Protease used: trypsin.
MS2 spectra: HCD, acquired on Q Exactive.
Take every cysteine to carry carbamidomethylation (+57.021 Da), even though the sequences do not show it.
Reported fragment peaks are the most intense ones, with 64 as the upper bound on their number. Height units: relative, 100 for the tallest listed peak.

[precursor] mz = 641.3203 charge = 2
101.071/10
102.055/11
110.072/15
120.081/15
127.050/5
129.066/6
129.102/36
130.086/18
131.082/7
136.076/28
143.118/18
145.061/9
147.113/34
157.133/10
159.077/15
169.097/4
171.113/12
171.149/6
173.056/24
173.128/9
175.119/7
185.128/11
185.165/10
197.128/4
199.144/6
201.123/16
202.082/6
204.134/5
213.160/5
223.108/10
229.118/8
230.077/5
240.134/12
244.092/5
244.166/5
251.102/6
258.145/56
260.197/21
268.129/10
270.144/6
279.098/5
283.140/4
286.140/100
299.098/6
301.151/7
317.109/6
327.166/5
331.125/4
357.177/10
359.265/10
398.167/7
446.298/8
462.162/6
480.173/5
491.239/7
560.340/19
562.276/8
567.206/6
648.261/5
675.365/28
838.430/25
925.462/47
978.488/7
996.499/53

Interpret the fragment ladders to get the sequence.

Precursor m/z = 641.3203, charge = 2+, neutral mass = 1280.626 Da.

y series, reading in from the C-terminus, initial value water plus a proton (19.018):
y1 147.113: +128.095 = K
y2 260.197: +113.084 = L/I
y3 359.265: +99.068 = V
y4 446.298: +87.033 = S
y5 560.340: +114.042 = N
y6 675.365: +115.025 = D
y7 838.430: +163.065 = Y
y8 925.462: +87.032 = S
y9 996.499: +71.037 = A
From the last y ion up to MH+: 285.13 = a gap that could be E + R, or V + W

For the b series, read from the N-terminus and start from a proton (1.007):
b2 173.056: +172.049 = a gap that could be D + G
b3 286.140: +113.084 = L/I
b4 357.177: +71.037 = A

The steps fix (172.049 Da)LASYDNSVLK, where a mass stands for residues that they leave open. Any L could be I.

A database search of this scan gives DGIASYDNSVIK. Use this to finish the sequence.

DG weighs 172.048, for the gap of 172.049.
Its calculated mass is 1280.625 Da, and the precursor gives 1280.626.

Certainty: very high
Peak labels: 286.140 (b3); 258.145 (a3); 996.499 (y9); 925.462 (y8); 129.102 (y1-H2O); 147.113 (y1); 136.076 (imm(Y)); 675.365 (y6); 838.430 (y7); 173.056 (b2); 260.197 (y2); 560.340 (y5); 130.086 (y1-NH3); 143.118 (int GI-CO); 159.077 (int AS); 171.113 (int GI); 185.128 (int IA); 223.108 (int SY-CO); 185.165 (int VI-CO); 357.177 (b4); 157.133 (int IA-CO); 359.265 (y3); 268.129 (b3-H2O); 145.061 (a2); 446.298 (y4); 301.151 (int NSV); 978.488 (y9-H2O); 131.082 (int AS-CO); 299.098 (int DNS-H2O); 202.082 (int NS); 317.109 (int DNS); 251.102 (int SY); 213.160 (int VI); 480.173 (int SYDN); 279.098 (int YD); 230.077 (int DN); 283.140 (int NSV-H2O)